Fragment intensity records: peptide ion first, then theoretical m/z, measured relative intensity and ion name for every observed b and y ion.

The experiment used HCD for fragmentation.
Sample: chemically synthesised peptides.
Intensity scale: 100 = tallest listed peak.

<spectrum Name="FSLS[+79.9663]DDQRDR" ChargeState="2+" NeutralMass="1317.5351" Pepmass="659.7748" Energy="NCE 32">
<peakList>
<Peak x="175.119" y="100" assignment="y1+"/>
<Peak x="235.108" y="27" assignment="b2+"/>
<Peak x="290.146" y="13" assignment="y2+"/>
<Peak x="345.170" y="95" assignment="y5++"/>
<Peak x="402.683" y="29" assignment="y6++"/>
<Peak x="486.183" y="4" assignment="y7++"/>
<Peak x="515.206" y="6" assignment="b8++"/>
<Peak x="574.306" y="44" assignment="y4+"/>
<Peak x="586.241" y="4" assignment="y9++"/>
<Peak x="689.333" y="15" assignment="y5+"/>
<Peak x="804.359" y="4" assignment="y6+"/>
<Peak x="971.358" y="3" assignment="y7+"/>
<Peak x="1084.442" y="2" assignment="y8+"/>
</peakList>
</spectrum>

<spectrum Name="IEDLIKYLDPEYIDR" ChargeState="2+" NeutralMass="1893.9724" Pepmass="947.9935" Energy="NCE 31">
<peakList>
<Peak x="175.119" y="13" assignment="y1+"/>
<Peak x="290.146" y="2" assignment="y2+"/>
<Peak x="358.161" y="11" assignment="b3+"/>
<Peak x="403.230" y="2" assignment="y3+"/>
<Peak x="471.245" y="8" assignment="b4+"/>
<Peak x="566.293" y="6" assignment="y4+"/>
<Peak x="584.329" y="2" assignment="b5+"/>
<Peak x="712.424" y="21" assignment="b6+"/>
<Peak x="792.389" y="100" assignment="y6+"/>
<Peak x="875.487" y="10" assignment="b7+"/>
<Peak x="907.416" y="20" assignment="y7+"/>
<Peak x="988.571" y="7" assignment="b8+"/>
<Peak x="1020.500" y="18" assignment="y8+"/>
<Peak x="1103.598" y="14" assignment="b9+"/>
<Peak x="1183.563" y="46" assignment="y9+"/>
</peakList>
</spectrum>

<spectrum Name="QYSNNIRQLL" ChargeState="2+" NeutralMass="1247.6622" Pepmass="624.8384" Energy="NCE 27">
<peakList>
<Peak x="132.102" y="12" assignment="y1+"/>
<Peak x="245.186" y="10" assignment="y2+"/>
<Peak x="292.129" y="33" assignment="b2+"/>
<Peak x="379.161" y="7" assignment="b3+"/>
<Peak x="502.749" y="12" assignment="b8++"/>
<Peak x="529.346" y="41" assignment="y4+"/>
<Peak x="559.291" y="12" assignment="b9++"/>
<Peak x="642.430" y="21" assignment="y5+"/>
<Peak x="756.473" y="23" assignment="y6+"/>
<Peak x="870.516" y="23" assignment="y7+"/>
<Peak x="876.432" y="6" assignment="b7+"/>
<Peak x="957.548" y="100" assignment="y8+"/>
<Peak x="1004.491" y="8" assignment="b8+"/>
<Peak x="1120.611" y="16" assignment="y9+"/>
</peakList>
</spectrum>

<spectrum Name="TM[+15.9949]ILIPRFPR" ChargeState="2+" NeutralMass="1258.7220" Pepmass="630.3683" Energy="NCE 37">
<peakList>
<Peak x="175.119" y="72" assignment="y1+"/>
<Peak x="249.090" y="56" assignment="b2+"/>
<Peak x="272.172" y="24" assignment="y2+"/>
<Peak x="336.701" y="42" assignment="y5++"/>
<Peak x="362.174" y="42" assignment="b3+"/>
<Peak x="393.243" y="18" assignment="y6++"/>
<Peak x="419.240" y="16" assignment="y3+"/>
<Peak x="449.785" y="12" assignment="y7++"/>
<Peak x="475.258" y="14" assignment="b4+"/>
<Peak x="506.327" y="60" assignment="y8++"/>
<Peak x="672.394" y="100" assignment="y5+"/>
<Peak x="785.478" y="16" assignment="y6+"/>
<Peak x="898.562" y="40" assignment="y7+"/>
</peakList>
</spectrum>

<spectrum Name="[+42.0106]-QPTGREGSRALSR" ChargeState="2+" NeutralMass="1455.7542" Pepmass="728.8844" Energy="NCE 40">
<peakList>
<Peak x="175.119" y="100" assignment="y1+"/>
<Peak x="262.151" y="20" assignment="y2+"/>
<Peak x="268.129" y="8" assignment="b2+"/>
<Peak x="369.177" y="3" assignment="b3+"/>
<Peak x="373.717" y="11" assignment="y7++"/>
<Peak x="375.235" y="15" assignment="y3+"/>
<Peak x="438.238" y="6" assignment="y8++"/>
<Peak x="446.272" y="40" assignment="y4+"/>
<Peak x="506.252" y="36" assignment="b9++"/>
<Peak x="516.289" y="4" assignment="y9++"/>
<Peak x="541.771" y="13" assignment="b10++"/>
<Peak x="544.800" y="5" assignment="y10++"/>
<Peak x="582.299" y="21" assignment="b5+"/>
<Peak x="595.323" y="4" assignment="y11++"/>
<Peak x="598.313" y="22" assignment="b11++"/>
<Peak x="602.373" y="2" assignment="y5+"/>
<Peak x="641.829" y="48" assignment="b12++"/>
<Peak x="643.850" y="8" assignment="y12++"/>
<Peak x="746.427" y="6" assignment="y7+"/>
<Peak x="768.363" y="4" assignment="b7+"/>
<Peak x="855.396" y="5" assignment="b8+"/>
<Peak x="875.469" y="5" assignment="y8+"/>
<Peak x="1082.534" y="3" assignment="b10+"/>
<Peak x="1088.592" y="5" assignment="y10+"/>
<Peak x="1282.650" y="5" assignment="b12+"/>
</peakList>
</spectrum>

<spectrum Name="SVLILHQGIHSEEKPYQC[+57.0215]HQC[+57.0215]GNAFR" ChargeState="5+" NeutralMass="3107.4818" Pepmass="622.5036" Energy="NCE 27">
<peakList>
<Peak x="175.119" y="24" assignment="y1+"/>
<Peak x="187.108" y="100" assignment="b2+"/>
<Peak x="300.192" y="68" assignment="b3+"/>
<Peak x="413.276" y="22" assignment="b4+"/>
<Peak x="426.693" y="10" assignment="y7++"/>
<Peak x="495.222" y="6" assignment="y8++"/>
<Peak x="507.267" y="8" assignment="y4+"/>
<Peak x="513.219" y="22" assignment="y12+++"/>
<Peak x="526.360" y="4" assignment="b5+"/>
<Peak x="549.825" y="6" assignment="b10++"/>
<Peak x="555.917" y="6" assignment="y13+++"/>
<Peak x="564.289" y="18" assignment="y5+"/>
<Peak x="575.237" y="8" assignment="y9++"/>
<Peak x="598.931" y="6" assignment="y14+++"/>
<Peak x="657.862" y="8" assignment="b12++"/>
<Peak x="670.956" y="24" assignment="y16+++"/>
<Peak x="716.643" y="24" assignment="y17+++"/>
<Peak x="720.798" y="6" assignment="y11++"/>
<Peak x="724.320" y="30" assignment="y6+"/>
<Peak x="753.044" y="8" assignment="b19+++"/>
<Peak x="769.325" y="56" assignment="y12++"/>
<Peak x="773.344" y="28" assignment="y19+++"/>
<Peak x="816.031" y="34" assignment="y20+++"/>
<Peak x="833.372" y="10" assignment="y13++"/>
<Peak x="852.378" y="16" assignment="y7+"/>
<Peak x="861.717" y="30" assignment="y21+++"/>
<Peak x="899.412" y="36" assignment="y22+++"/>
<Peak x="962.415" y="8" assignment="y15++"/>
<Peak x="1005.931" y="18" assignment="y16++"/>
<Peak x="1074.460" y="8" assignment="y17++"/>
</peakList>
</spectrum>

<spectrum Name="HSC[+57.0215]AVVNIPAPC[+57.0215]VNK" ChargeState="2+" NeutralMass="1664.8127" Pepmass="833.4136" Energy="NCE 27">
<peakList>
<Peak x="147.113" y="3" assignment="y1+"/>
<Peak x="225.098" y="33" assignment="b2+"/>
<Peak x="261.156" y="13" assignment="y2+"/>
<Peak x="360.224" y="2" assignment="y3+"/>
<Peak x="385.129" y="5" assignment="b3+"/>
<Peak x="441.219" y="2" assignment="b8++"/>
<Peak x="456.166" y="12" assignment="b4+"/>
<Peak x="520.255" y="2" assignment="y4+"/>
<Peak x="555.234" y="30" assignment="b5+"/>
<Peak x="617.308" y="52" assignment="y5+"/>
<Peak x="654.303" y="23" assignment="b6+"/>
<Peak x="688.345" y="5" assignment="y6+"/>
<Peak x="768.346" y="27" assignment="b7+"/>
<Peak x="785.397" y="100" assignment="y7+"/>
<Peak x="881.430" y="67" assignment="b8+"/>
<Peak x="898.482" y="15" assignment="y8+"/>
<Peak x="1012.524" y="25" assignment="y9+"/>
<Peak x="1049.520" y="33" assignment="b10+"/>
<Peak x="1111.593" y="27" assignment="y10+"/>
<Peak x="1210.661" y="10" assignment="y11+"/>
<Peak x="1281.698" y="9" assignment="y12+"/>
<Peak x="1306.603" y="2" assignment="b12+"/>
<Peak x="1405.672" y="7" assignment="b13+"/>
<Peak x="1441.729" y="24" assignment="y13+"/>
<Peak x="1519.714" y="3" assignment="b14+"/>
<Peak x="1528.761" y="12" assignment="y14+"/>
</peakList>
</spectrum>

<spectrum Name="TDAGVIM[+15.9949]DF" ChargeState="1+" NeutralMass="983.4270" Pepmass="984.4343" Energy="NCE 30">
<peakList>
<Peak x="217.082" y="12" assignment="b2+"/>
<Peak x="288.119" y="11" assignment="b3+"/>
<Peak x="345.140" y="61" assignment="b4+"/>
<Peak x="428.149" y="83" assignment="y3+"/>
<Peak x="444.209" y="100" assignment="b5+"/>
<Peak x="541.233" y="37" assignment="y4+"/>
<Peak x="557.293" y="21" assignment="b6+"/>
<Peak x="704.328" y="7" assignment="b7+"/>
</peakList>
</spectrum>

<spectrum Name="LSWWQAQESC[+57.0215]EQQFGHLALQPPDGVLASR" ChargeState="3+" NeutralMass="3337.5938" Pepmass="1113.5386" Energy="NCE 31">
<peakList>
<Peak x="175.119" y="5" assignment="y1+"/>
<Peak x="201.123" y="1" assignment="b2+"/>
<Peak x="262.151" y="3" assignment="y2+"/>
<Peak x="333.188" y="5" assignment="y3+"/>
<Peak x="387.203" y="8" assignment="b3+"/>
<Peak x="446.272" y="5" assignment="y4+"/>
<Peak x="456.251" y="8" assignment="y9++"/>
<Peak x="573.282" y="7" assignment="b4+"/>
<Peak x="602.362" y="37" assignment="y6+"/>
<Peak x="701.341" y="4" assignment="b5+"/>
<Peak x="717.389" y="6" assignment="y7+"/>
<Peak x="772.378" y="3" assignment="b6+"/>
<Peak x="814.442" y="10" assignment="y8+"/>
<Peak x="911.495" y="100" assignment="y9+"/>
<Peak x="1039.553" y="18" assignment="y10+"/>
<Peak x="1112.052" y="1" assignment="y20++"/>
<Peak x="1152.637" y="11" assignment="y11+"/>
<Peak x="1155.568" y="8" assignment="y21++"/>
<Peak x="1220.090" y="5" assignment="y22++"/>
<Peak x="1223.674" y="18" assignment="y12+"/>
<Peak x="1284.119" y="4" assignment="y23++"/>
<Peak x="1311.613" y="2" assignment="b22++"/>
<Peak x="1319.638" y="8" assignment="y24++"/>
<Peak x="1336.758" y="8" assignment="y13+"/>
<Peak x="1383.667" y="3" assignment="y25++"/>
<Peak x="1473.817" y="3" assignment="y14+"/>
<Peak x="1530.839" y="4" assignment="y15+"/>
<Peak x="1677.907" y="1" assignment="y16+"/>
</peakList>
</spectrum>

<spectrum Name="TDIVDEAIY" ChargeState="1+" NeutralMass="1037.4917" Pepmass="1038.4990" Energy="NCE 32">
<peakList>
<Peak x="217.082" y="28" assignment="b2+"/>
<Peak x="295.165" y="7" assignment="y2+"/>
<Peak x="330.166" y="100" assignment="b3+"/>
<Peak x="429.234" y="21" assignment="b4+"/>
<Peak x="544.261" y="21" assignment="b5+"/>
<Peak x="673.304" y="20" assignment="b6+"/>
<Peak x="744.341" y="36" assignment="b7+"/>
<Peak x="857.425" y="5" assignment="b8+"/>
</peakList>
</spectrum>

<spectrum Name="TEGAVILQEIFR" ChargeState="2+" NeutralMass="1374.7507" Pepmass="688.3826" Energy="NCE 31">
<peakList>
<Peak x="175.119" y="13" assignment="y1+"/>
<Peak x="231.098" y="41" assignment="b2+"/>
<Peak x="288.119" y="44" assignment="b3+"/>
<Peak x="322.187" y="10" assignment="y2+"/>
<Peak x="359.156" y="44" assignment="b4+"/>
<Peak x="435.271" y="7" assignment="y3+"/>
<Peak x="458.225" y="20" assignment="b5+"/>
<Peak x="564.314" y="14" assignment="y4+"/>
<Peak x="571.309" y="8" assignment="b6+"/>
<Peak x="692.373" y="38" assignment="y5+"/>
<Peak x="805.457" y="83" assignment="y6+"/>
<Peak x="918.541" y="100" assignment="y7+"/>
<Peak x="1017.609" y="51" assignment="y8+"/>
<Peak x="1088.646" y="10" assignment="y9+"/>
<Peak x="1145.668" y="69" assignment="y10+"/>
</peakList>
</spectrum>

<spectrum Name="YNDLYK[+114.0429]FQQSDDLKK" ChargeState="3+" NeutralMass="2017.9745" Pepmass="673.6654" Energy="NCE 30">
<peakList>
<Peak x="147.113" y="27" assignment="y1+"/>
<Peak x="275.208" y="27" assignment="y2+"/>
<Peak x="278.114" y="64" assignment="b2+"/>
<Peak x="388.292" y="30" assignment="y3+"/>
<Peak x="393.140" y="100" assignment="b3+"/>
<Peak x="417.222" y="5" assignment="y7++"/>
<Peak x="503.319" y="24" assignment="y4+"/>
<Peak x="506.225" y="19" assignment="b4+"/>
<Peak x="554.785" y="12" assignment="y9++"/>
<Peak x="618.346" y="14" assignment="y5+"/>
<Peak x="669.288" y="11" assignment="b5+"/>
<Peak x="675.854" y="69" assignment="y10++"/>
<Peak x="705.378" y="65" assignment="y6+"/>
<Peak x="757.386" y="97" assignment="y11++"/>
<Peak x="813.928" y="35" assignment="y12++"/>
<Peak x="833.436" y="56" assignment="y7+"/>
<Peak x="871.441" y="79" assignment="y13++"/>
<Peak x="911.426" y="17" assignment="b6+"/>
<Peak x="928.463" y="62" assignment="y14++"/>
<Peak x="961.495" y="40" assignment="y8+"/>
<Peak x="1058.494" y="8" assignment="b7+"/>
<Peak x="1108.563" y="77" assignment="y9+"/>
<Peak x="1350.701" y="8" assignment="y10+"/>
<Peak x="1513.765" y="7" assignment="y11+"/>
</peakList>
</spectrum>